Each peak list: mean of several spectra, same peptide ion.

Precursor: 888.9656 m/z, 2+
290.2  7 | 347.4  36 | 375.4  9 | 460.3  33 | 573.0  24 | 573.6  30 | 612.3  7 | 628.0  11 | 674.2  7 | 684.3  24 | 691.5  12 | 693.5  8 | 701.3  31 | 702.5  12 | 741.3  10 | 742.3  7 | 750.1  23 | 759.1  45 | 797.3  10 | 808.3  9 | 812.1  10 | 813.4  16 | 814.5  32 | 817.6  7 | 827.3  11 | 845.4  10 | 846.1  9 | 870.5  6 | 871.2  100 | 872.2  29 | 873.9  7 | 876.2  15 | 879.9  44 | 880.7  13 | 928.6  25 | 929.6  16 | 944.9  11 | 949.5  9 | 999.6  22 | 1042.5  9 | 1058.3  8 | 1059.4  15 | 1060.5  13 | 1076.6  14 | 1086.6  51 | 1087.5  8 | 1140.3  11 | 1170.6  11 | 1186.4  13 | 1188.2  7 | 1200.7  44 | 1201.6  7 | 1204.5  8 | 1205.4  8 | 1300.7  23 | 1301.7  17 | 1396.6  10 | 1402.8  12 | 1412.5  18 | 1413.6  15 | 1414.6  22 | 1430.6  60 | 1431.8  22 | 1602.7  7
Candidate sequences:
  FINTTNSANLQLIGDR	0.99
Theoretical neutral mass: 1775.9166 Da
Peak labels:
y2 290.2
y4 460.3
y6 701.3
y7 814.5
y8 928.6
y9 999.6
y10 1086.6
y11 1200.7
y12 1301.7
y13 1402.8
y14 2+ 759.1
b6 691.5
b10 1076.6
b11 1204.5
b13 1430.6
b15 1602.7
y6-NH3 684.3
y14-H2O 2+ 750.1
b10-NH3 1059.4
b12-NH3 1300.7
a3 or y3 347.4
precursor-H2O 2+ 879.9
y6 isotope 702.5
y8 isotope 929.6
b10-NH3 isotope 1060.5
y10 isotope 1087.5
y11 isotope 1201.6
b13 isotope 1431.8

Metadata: Sample organism: Plasmodium falciparum. Fragmentation was done with CID. Fragment m/z values are accurate only to about 0.5.